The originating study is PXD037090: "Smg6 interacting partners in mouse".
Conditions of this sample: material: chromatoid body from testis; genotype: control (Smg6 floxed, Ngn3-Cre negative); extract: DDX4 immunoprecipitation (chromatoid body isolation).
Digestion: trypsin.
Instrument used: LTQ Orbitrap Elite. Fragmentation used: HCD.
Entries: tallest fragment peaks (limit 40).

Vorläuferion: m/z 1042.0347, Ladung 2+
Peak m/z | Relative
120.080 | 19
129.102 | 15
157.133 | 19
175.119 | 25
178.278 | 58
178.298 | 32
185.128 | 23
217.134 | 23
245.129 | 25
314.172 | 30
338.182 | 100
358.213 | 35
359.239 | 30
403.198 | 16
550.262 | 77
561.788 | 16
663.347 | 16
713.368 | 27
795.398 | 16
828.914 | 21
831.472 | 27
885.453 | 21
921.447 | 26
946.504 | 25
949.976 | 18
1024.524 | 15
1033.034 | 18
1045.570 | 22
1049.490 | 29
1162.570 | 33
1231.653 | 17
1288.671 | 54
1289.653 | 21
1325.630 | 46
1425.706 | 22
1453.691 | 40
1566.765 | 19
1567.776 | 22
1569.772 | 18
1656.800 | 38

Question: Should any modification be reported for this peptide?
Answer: No, none.

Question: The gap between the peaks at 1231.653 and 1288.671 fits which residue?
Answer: Subtraction gives 57.018, which matches the residue mass of glycine (G) (57.021).

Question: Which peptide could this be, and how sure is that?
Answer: AIEISGSHGWVDMLIDIAR, probability 0.99

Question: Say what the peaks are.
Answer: 175.119 y1, 359.239 y3, 831.472 y7, 946.504 y8, 1045.570 y9, 1231.653 y10, 1288.671 y11, 713.368 y12(2+), 1569.772 y14, 1656.800 y15, 828.914 y15(2+), 885.453 y16(2+), 949.976 y17(2+), 185.128 b2, 314.172 b3, 795.398 b8, 157.133 a2, 1033.034 precursor-18(2+), 358.213 int MLI
Likely co-fragmented peptide: ASPFLLQYIQEEIPDYR/2 at m/z 1041.53, with 338.182 y2, 403.198 b4, 550.262 y4, 663.347 y5, 1049.490 y8, 1162.570 y9, 1325.630 y10, 1453.691 y11